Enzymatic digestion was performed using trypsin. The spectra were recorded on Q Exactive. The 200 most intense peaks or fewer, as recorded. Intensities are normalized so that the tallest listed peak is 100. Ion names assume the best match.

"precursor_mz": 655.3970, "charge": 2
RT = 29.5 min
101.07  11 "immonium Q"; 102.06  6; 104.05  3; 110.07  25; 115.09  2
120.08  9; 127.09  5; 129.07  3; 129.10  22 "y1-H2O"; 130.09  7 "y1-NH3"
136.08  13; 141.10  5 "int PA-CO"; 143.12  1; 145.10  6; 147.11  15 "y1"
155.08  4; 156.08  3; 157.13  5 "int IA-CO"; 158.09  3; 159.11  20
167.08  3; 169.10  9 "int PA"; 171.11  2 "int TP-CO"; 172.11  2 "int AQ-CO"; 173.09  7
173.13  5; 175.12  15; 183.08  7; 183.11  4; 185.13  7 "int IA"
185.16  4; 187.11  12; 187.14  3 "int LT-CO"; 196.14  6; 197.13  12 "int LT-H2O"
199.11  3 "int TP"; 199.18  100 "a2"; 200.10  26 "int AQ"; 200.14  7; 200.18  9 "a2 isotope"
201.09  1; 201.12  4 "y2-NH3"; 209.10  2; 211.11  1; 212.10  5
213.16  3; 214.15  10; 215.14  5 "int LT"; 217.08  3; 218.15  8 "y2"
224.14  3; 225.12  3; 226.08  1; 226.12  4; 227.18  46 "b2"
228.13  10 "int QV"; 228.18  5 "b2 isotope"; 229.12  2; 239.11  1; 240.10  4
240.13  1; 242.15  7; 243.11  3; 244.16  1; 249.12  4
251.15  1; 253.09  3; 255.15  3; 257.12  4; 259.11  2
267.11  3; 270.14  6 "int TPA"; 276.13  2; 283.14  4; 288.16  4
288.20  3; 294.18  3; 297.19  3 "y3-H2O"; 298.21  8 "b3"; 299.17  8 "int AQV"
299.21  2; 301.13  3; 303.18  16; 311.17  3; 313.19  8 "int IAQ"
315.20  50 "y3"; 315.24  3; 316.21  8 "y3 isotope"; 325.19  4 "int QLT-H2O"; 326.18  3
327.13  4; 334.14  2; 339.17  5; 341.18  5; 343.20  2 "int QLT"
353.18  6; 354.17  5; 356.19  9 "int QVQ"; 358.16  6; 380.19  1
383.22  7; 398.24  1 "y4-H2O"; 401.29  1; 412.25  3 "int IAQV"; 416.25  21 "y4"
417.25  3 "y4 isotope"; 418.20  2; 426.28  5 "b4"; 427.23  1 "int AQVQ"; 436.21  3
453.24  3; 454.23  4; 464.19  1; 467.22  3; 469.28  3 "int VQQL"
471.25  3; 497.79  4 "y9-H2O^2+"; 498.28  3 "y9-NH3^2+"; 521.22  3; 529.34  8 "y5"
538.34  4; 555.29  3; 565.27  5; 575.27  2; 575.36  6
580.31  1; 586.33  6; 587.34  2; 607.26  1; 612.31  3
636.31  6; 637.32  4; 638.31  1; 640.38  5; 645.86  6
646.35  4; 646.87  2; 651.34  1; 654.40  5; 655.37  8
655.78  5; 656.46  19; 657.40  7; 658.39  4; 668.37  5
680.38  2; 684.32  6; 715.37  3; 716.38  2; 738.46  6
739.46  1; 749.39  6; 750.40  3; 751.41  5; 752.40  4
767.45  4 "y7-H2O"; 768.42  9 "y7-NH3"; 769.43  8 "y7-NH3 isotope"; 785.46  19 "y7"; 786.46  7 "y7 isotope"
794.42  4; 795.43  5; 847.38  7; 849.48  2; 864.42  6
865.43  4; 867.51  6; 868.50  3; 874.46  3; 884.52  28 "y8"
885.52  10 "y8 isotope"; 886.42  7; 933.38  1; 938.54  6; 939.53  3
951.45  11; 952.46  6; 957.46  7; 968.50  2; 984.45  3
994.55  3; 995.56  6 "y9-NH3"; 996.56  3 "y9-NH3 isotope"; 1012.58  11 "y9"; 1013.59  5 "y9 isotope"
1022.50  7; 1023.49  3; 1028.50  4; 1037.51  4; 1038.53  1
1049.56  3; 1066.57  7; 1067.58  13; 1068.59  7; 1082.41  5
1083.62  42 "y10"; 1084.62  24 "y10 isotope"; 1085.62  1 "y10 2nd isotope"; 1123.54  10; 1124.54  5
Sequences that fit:
#1 LIAQVQQLTPAK | 99%
Molecular formula: C59H104N16O17
Mass error: +2.2 ppm
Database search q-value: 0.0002
Measured neutral mass: 1308.779 Da
Residues the ladder does not order: none
Further peaks fit a co-eluting peptide: QLEAESIHIIR, charge 2, m/z 654.87; its peaks: y1 175.12 | b2 242.15 | y2 288.20 | y3 401.29 | y4 538.34 | y6 738.46 | y7 867.51 | y8 938.54 | y9 1067.58